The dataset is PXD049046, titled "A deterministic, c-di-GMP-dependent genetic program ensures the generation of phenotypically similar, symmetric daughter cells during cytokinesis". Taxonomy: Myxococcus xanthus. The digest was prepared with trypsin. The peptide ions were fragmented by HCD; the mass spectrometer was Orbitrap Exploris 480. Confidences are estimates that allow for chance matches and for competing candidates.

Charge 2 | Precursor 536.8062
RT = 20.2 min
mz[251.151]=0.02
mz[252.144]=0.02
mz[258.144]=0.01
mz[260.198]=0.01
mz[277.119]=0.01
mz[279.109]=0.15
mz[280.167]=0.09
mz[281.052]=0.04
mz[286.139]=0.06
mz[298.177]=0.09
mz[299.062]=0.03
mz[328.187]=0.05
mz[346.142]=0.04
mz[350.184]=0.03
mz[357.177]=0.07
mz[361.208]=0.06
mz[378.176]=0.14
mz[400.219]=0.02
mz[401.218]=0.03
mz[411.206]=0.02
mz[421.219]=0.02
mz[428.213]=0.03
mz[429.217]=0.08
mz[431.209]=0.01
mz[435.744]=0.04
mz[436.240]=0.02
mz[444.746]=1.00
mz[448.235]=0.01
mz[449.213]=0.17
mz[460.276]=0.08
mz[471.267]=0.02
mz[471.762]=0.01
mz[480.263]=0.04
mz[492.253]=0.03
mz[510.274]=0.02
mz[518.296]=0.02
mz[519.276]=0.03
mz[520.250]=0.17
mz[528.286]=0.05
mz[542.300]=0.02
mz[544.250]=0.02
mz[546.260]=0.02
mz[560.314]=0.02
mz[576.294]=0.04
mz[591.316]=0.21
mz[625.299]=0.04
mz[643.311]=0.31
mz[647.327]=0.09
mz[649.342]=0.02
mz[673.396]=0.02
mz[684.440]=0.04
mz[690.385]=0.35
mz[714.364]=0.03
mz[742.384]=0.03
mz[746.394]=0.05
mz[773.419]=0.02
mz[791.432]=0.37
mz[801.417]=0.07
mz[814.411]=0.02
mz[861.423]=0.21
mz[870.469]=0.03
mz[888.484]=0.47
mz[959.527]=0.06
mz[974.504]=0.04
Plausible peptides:
- IAPTVMVDVK - firm
Elemental formula: C48H85N11O14S
Error: -1.8 ppm
Intensity explained: 62%
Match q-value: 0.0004
Stretches of unproven order: D8-K10
Peak identities: 444.746 -> y8++ | 888.484 -> y8 | 791.432 -> y7 | 690.385 -> y6 | 643.311 -> int PTVMVD | 591.316 -> y5 | 298.177 -> int PTV | 280.167 -> int PTV-H2O | 429.217 -> int PTVM | 460.276 -> y4 | 959.527 -> y9 | 361.208 -> y3 | 528.286 -> int PTVMV | 346.142 -> int MVD | 435.744 -> y8-H2O++ | 480.263 -> y9++ | 870.469 -> y8-H2O | 773.419 -> y7-H2O